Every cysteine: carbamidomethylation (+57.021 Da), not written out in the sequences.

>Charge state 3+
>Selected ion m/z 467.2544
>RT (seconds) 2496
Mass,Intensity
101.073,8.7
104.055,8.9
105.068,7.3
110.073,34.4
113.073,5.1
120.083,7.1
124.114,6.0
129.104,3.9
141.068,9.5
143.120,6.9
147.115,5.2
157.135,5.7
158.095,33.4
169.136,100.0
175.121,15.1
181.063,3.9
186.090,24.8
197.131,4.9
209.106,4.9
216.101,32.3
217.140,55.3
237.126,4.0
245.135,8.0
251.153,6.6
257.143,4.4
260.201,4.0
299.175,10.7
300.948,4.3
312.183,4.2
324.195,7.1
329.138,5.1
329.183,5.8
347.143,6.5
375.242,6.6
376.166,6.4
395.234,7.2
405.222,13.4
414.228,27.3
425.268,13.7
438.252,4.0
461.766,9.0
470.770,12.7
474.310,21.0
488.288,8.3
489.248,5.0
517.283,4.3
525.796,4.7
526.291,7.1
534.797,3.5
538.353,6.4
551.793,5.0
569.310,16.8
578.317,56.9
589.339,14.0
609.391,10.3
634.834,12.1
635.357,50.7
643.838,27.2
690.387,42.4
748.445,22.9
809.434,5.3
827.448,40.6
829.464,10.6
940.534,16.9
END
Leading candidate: LMSQLHTDVSLR
Reliability: very likely
PTMs: none; Formula: C59H102N18O19S; Theoretical neutral mass: 1398.7289 Da; Error: +8.9 ppm; Share of listed intensity explained: 58%; Bonds covered: 10 of 11; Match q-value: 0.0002; Neutral mass: 1398.741 Da; Residues whose order the peaks leave open: S10-L11
Assignments:
m/z 175.12: y1
m/z 375.24: y3
m/z 474.31: y4
m/z 589.34: y5
m/z 690.39: y6
m/z 827.45: y7
m/z 414.23: y7++
m/z 940.53: y8
m/z 470.77: y8++
m/z 534.80: y9++
m/z 578.32: y10++
m/z 643.84: y11++
m/z 245.14: b2
m/z 158.10: y1-NH3
m/z 809.43: y7-H2O
m/z 405.22: y7-H2O++
m/z 461.77: y8-H2O++
m/z 525.80: y9-H2O++
m/z 526.29: y9-NH3++
m/z 569.31: y10-H2O++
m/z 634.83: y11-H2O++
m/z 217.14: a2
m/z 216.10: int. SQ
m/z 251.15: int. LH
m/z 347.14: int. MSQ
m/z 101.07: Q immonium
m/z 104.06: M immonium
m/z 110.07: H immonium
Likely co-fragmented peptide: NAIFNNIK (2+), giving y1 147.12, b2 186.09, y2 260.20, b3 299.18, y4 488.29, y5 635.36, y6 748.45

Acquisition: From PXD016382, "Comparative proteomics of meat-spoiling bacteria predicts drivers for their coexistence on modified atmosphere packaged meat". The protease used was trypsin. The instrument in this experiment was Q Exactive HF-X; ions were fragmented by HCD.